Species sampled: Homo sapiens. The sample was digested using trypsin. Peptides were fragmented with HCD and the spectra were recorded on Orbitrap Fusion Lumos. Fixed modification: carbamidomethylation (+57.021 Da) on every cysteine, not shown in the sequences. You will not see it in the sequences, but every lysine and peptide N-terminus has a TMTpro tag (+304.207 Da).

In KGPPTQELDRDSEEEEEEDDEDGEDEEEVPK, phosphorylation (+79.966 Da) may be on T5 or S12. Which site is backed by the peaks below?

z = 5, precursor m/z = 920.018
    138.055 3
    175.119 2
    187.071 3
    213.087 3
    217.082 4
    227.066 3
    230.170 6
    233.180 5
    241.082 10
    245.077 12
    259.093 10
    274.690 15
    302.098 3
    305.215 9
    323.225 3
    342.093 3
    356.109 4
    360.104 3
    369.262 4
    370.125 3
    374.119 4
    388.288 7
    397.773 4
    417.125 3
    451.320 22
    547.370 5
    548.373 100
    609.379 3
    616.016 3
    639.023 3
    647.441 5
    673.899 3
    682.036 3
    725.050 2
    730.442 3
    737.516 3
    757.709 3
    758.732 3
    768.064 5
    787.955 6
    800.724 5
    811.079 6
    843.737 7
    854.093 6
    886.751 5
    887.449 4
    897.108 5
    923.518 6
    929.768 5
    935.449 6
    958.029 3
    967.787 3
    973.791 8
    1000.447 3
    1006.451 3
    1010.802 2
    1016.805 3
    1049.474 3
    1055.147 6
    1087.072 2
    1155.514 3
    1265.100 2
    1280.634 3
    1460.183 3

S12 accounts for b(7)^2 at 673.899, b(9)^2 at 787.955 and b(11)^2 at 923.518, which T5 cannot do. Site = S12; peptide = KGPPTQELDRDS(ph)EEEEEEDDEDGEDEEEVPK.

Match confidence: 99%
Matched peaks: int GE at 187.071; int ED-CO at 217.082; int ED-H2O at 227.066; int EE-H2O at 241.082; int ED at 245.077; int EE at 259.093; y(2)^2 at 274.690; int EDG at 302.098; whole tag at 305.215; int EDD-H2O at 342.093; int EED-H2O at 356.109; int EDD at 360.104; b(1)^2 at 369.262; int EED at 374.119; b(2)^2 at 397.773; int DEDG at 417.125; y(1) at 451.320; y(2) at 548.373; b(6)^2 at 609.379; b(11)^3 at 616.016; y(3) at 647.441; b(7)^2 at 673.899; b(8)^2 at 730.442; b(1) at 737.516; b(14)^3 at 757.709; b(9)^2 at 787.955; b(15)^3 at 800.724; b(16)^3 at 843.737; b(17)^3 at 886.751; b(11)^2 at 923.518; b(18)^3 at 929.768; b(12)-H3PO4^2 at 958.029; b(20)^3 at 1006.451; b(21)^3 at 1049.474; b(14)-H3PO4^2 at 1087.072; b(16)^2 at 1265.100; b(17)-H3PO4^2 at 1280.634; b(20)-H3PO4^2 at 1460.183